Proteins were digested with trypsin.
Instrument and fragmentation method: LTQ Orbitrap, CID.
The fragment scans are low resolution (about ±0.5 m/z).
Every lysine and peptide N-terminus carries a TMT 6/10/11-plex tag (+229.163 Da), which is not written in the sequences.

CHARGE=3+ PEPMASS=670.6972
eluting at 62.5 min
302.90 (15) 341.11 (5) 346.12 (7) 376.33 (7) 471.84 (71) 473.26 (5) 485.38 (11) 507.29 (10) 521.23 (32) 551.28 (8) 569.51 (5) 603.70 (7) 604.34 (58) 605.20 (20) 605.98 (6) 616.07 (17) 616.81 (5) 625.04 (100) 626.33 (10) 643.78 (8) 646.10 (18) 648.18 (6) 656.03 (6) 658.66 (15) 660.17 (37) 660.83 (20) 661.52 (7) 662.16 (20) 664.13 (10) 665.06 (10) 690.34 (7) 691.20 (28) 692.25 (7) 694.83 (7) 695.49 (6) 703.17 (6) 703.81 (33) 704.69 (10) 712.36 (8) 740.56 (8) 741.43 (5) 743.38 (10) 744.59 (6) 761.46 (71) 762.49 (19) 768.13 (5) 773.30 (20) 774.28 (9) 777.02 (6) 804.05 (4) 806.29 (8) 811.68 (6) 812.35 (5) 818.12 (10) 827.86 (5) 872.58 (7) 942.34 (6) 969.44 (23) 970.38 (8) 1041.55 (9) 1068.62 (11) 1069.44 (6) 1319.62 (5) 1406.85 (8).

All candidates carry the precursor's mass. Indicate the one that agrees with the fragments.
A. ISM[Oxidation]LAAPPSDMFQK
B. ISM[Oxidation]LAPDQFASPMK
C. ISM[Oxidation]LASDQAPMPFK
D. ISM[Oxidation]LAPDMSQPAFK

B; ISM[Oxidation]LAPDQFASPMK.

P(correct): 99%
Peak assignments: {"302.90": "y3^2+", "376.33": "y1", "507.29": "y2", "551.28": "b8^2+", "604.34": "y3", "605.20": "y3 13C", "625.04": "b9^2+", "660.17": "b10^2+", "665.06": "prec-18^3+", "690.34": "b4", "694.83": "b11-18^2+", "703.81": "b11^2+", "743.38": "b5-18 or b12-18^2+", "761.46": "b5", "818.12": "b13^2+", "1319.62": "b10"}